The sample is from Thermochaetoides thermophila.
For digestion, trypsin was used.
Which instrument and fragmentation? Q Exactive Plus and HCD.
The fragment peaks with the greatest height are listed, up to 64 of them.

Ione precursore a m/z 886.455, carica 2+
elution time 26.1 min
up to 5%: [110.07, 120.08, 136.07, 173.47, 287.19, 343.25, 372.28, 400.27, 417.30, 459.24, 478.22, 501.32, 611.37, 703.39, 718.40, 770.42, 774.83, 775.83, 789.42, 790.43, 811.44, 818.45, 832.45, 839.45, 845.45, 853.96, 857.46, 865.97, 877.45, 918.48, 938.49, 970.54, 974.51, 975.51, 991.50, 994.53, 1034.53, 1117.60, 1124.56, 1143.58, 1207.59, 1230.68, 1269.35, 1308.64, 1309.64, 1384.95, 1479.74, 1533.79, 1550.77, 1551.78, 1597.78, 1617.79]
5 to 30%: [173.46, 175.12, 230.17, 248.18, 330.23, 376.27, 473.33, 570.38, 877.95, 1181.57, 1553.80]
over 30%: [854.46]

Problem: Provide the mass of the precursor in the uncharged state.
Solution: With 1.00728 as the proton mass, (m/z − 1.00728) × 2 = 1770.895 Da.

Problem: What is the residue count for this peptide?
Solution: It has 14 residues.

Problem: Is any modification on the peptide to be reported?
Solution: Yes - a TMT 6/10/11-plex tag on the N-terminus and oxidation on M4.

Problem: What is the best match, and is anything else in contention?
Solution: {"[+229.1629]-GLTM[+15.9949]GESLFLSTDR": 0.99}

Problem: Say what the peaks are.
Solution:
- p-CH4SO²⁺, 854.46
- intact tag, 230.17
- y1, 175.12
- p-NH3²⁺, 877.95
- a3, 473.33
- immonium F, 120.08
- b2, 400.27
- p-H2O²⁺, 877.45
- b1, 287.19
- y12-CH4SO 13C, 1309.64
- y12-CH4SO, 1308.64
- y10, 1124.56
- y11-CH4SO, 1207.59
- b13-CH4SO, 1533.79
- a2, 372.28
- b8-CH4SO, 970.54
- y8, 938.49
- b10-CH4SO, 1230.68
- b8, 1034.53
- b3, 501.32
- b6-CH4SO, 770.42
- y4, 478.22
- b13, 1597.78

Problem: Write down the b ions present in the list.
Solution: b1, b2, b3, b8 and b13.

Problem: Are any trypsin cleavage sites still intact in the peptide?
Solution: Zero.

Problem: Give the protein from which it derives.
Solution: Ribosomal protein S8-like protein (CTHT_0055170, G0SBX8, Chaetomium thermophilum), residues 126 to 139.